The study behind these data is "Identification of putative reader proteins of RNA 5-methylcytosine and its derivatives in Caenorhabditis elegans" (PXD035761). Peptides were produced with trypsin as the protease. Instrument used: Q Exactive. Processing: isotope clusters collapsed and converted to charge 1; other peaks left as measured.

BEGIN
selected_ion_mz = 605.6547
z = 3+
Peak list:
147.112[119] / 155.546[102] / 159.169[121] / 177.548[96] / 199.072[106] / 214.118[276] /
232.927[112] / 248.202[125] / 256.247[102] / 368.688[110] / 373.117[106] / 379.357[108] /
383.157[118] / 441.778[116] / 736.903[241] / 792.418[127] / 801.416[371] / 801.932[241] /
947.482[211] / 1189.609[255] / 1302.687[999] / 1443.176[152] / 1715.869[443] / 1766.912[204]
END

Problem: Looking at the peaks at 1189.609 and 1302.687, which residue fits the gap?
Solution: Difference 113.078, in line with leucine or isoleucine (L/I) (residue mass 113.084).

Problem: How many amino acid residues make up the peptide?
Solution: It has 15 residues.

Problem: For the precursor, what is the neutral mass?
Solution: Neutral mass = 3 × (m/z − 1.00728) = 1813.942 Da.

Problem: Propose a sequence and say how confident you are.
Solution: VNEGLLELEEEERKK
Confidence: 99%

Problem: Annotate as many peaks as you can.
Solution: y1 147.112, b2 214.118, b4-NH3 383.157, y12²⁺ 736.903, y13-H2O²⁺ 792.418, y13²⁺ 801.416, y7 947.482, y9 1189.609, y10 1302.687, y14 1715.869